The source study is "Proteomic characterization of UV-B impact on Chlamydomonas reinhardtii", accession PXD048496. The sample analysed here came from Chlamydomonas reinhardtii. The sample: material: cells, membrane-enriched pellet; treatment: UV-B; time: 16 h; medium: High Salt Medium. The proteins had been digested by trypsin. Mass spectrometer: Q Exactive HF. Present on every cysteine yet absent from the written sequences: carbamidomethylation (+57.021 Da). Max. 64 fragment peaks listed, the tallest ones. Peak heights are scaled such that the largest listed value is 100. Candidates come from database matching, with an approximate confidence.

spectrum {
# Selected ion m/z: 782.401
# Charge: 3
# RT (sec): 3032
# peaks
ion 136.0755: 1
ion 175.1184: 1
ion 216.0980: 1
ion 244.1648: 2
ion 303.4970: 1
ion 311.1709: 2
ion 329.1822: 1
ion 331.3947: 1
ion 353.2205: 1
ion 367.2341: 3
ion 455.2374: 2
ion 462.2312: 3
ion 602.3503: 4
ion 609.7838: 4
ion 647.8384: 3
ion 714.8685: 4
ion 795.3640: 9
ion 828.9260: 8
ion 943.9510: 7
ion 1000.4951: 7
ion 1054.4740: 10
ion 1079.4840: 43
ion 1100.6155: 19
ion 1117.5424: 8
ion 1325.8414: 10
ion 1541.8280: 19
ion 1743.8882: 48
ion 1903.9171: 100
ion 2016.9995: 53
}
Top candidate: ISQICSDLNVDGIRGDIVTNR
Estimated probability: 0.90
Calculated mass: 2344.1805 Da | Intensity explained: 73% | Bonds covered: 9 of 20 | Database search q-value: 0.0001 | Residues the ladder does not order: I1-Q3, N9-D11, G12-D16, I17-N20
Labelled peaks: 1903.9171 y17, 2016.9995 y18, 1743.8882 y16, 1100.6155 y10, 1541.8280 y14, 828.9260 y15(2+), 1000.4951 y18-NH3(2+), 943.9510 y17-NH3(2+), 714.8685 y13(2+), 602.3503 y5, 311.1709 b3-H2O, 216.0980 internal-SQ, 329.1822 b3, 175.1184 y1